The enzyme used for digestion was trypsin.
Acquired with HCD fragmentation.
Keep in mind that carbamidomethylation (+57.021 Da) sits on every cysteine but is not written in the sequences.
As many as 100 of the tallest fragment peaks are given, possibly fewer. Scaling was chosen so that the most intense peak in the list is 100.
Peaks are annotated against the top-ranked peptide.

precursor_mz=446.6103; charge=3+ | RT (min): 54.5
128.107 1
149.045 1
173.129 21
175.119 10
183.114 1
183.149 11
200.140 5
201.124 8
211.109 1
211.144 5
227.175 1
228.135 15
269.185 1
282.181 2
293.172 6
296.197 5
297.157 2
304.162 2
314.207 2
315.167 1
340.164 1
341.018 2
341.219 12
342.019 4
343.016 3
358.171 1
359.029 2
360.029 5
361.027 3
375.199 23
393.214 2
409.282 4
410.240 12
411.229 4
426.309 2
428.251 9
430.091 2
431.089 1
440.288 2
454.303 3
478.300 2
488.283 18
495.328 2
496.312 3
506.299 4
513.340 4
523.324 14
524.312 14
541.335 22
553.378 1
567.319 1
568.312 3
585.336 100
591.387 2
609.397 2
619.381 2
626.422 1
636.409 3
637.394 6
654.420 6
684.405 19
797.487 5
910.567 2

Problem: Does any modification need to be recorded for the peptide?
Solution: Negative.

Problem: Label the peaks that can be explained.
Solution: 173.129: a2 | 175.119: y1 | 183.114: b2-H2O | 183.149: PL-CO internal | 200.140: IN-CO internal | 201.124: b2 | 211.144: PL internal | 227.175: II internal | 228.135: IN internal | 282.181: PLA internal | 293.172: y5++ | 296.197: b3-H2O | 304.162: y2 | 314.207: b3 | 341.219: IIN internal | 358.171: y3-NH3 | 375.199: y3 | 410.240: b4-H2O | 411.229: b4-NH3 | 428.251: b4 | 440.288: NIIV internal | 454.303: IINI internal | 488.283: y4 | 513.340: a5 | 523.324: b5-H2O | 524.312: b5-NH3 | 541.335: b5 | 568.312: y5-NH3 | 585.336: y5 | 626.422: a6 | 636.409: b6-H2O | 637.394: b6-NH3 | 654.420: b6 | 684.405: y6 | 797.487: y7 | 910.567: y8

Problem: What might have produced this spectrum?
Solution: SIINIIVPLAER
Confidence: 0.99

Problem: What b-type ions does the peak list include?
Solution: b2, b3, b4, b5 and b6.

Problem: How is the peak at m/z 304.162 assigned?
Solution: The signal at m/z 304.162 is annotated y2: the last 2 residues (ER), charge 1+.

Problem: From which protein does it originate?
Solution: Chondroitin sulfate N-acetylgalactosaminyltransferase 2 (CSGALNACT2, Q8N6G5), residues 270 to 281.

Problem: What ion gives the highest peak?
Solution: The peak at m/z 585.336 is y5: the last 5 residues (PLAER), charge 1+.